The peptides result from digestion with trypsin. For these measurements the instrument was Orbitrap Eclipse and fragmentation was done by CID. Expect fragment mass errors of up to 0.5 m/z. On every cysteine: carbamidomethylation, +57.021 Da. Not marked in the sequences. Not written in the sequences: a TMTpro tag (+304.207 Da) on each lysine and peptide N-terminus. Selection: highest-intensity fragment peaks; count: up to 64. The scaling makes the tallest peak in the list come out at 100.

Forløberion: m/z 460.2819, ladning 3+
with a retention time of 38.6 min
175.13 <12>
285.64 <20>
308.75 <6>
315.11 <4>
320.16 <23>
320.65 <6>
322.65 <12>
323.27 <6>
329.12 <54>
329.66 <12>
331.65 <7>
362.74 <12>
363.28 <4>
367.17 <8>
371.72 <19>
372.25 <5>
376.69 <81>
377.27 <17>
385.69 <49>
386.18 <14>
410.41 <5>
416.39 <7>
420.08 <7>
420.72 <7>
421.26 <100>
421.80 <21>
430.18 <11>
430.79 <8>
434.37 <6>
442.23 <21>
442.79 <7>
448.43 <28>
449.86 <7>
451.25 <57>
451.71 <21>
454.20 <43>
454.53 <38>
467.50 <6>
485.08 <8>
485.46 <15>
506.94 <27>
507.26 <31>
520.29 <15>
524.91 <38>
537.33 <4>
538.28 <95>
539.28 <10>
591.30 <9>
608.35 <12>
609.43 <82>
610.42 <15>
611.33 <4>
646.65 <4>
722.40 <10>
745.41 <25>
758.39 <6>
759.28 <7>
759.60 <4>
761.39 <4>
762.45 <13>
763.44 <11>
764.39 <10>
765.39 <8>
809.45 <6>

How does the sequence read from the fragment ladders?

Precursor (3+) at m/z 460.2819: neutral mass 1377.824 Da.

y series, C-terminal residue first, counted from water plus a proton (19.018):
y1 451.25: +432.23 = K(+304.21)
y2 538.28: +87.03 = S
y3 609.43: +71.15 = A
y4 722.40: +112.97 = L/I
y5 809.45: +87.05 = S
The gap from the last y ion to the whole peptide (MH+) is 569.38, which corresponds to a gap, perhaps H + Q, after taking off the terminal +304.21

The steps fix (569.38 Da)SLASK, where a mass stands for residues that they leave open. Mass does not tell L from I, so L stands for either.

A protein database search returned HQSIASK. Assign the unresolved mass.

- [TMTpro]-HQ: calculated 569.325, observed 569.38
Calculated mass 1377.823 Da; observed 1377.824 Da.

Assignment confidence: confident, 99%
Ions assigned:
- y1, 451.25
- y2, 538.28
- y3, 609.43
- y4, 722.40
- y5, 809.45
- b1, 442.23
- b2(2+), 285.64
- b3(2+), 329.12
- b4(2+), 385.69
- b5(2+), 421.26
- y2-H2O, 520.29
- y3-H2O, 591.30
- b4-H2O(2+), 376.69
- parent-H2O(3+), 454.20
- y2+i, 539.28
- y3+i, 610.42